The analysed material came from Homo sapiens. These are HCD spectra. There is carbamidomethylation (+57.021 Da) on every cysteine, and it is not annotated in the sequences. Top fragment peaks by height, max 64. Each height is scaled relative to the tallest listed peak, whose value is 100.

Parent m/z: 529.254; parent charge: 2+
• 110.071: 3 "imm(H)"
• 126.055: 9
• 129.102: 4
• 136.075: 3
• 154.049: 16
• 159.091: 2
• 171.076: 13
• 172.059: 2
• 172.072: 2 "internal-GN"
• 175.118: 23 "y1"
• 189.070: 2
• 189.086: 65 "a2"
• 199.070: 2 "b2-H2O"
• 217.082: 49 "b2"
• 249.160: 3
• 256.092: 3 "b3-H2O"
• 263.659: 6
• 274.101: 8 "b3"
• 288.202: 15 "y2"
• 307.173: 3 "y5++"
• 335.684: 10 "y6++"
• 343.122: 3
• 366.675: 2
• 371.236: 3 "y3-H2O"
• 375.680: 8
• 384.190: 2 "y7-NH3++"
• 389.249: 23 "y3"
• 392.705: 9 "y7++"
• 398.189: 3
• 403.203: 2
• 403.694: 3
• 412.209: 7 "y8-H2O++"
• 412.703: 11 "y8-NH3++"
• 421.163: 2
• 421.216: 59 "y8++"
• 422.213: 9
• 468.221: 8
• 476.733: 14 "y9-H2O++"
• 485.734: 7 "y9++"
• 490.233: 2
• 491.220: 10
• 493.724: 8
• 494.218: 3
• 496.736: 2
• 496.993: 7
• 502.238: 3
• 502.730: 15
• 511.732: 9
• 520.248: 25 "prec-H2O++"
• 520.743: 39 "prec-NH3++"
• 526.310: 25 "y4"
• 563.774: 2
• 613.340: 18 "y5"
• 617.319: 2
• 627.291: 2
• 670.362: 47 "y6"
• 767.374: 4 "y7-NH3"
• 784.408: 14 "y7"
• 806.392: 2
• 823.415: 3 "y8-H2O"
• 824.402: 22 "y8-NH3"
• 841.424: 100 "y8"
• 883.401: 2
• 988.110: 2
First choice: SEGNGSHTIR (99%)
Molecular formula: C41H68N16O17 | Calculated mass: 1056.4948 Da | Explained intensity: 78% | Taxon: Homo sapiens | Observed mass: 1056.493 Da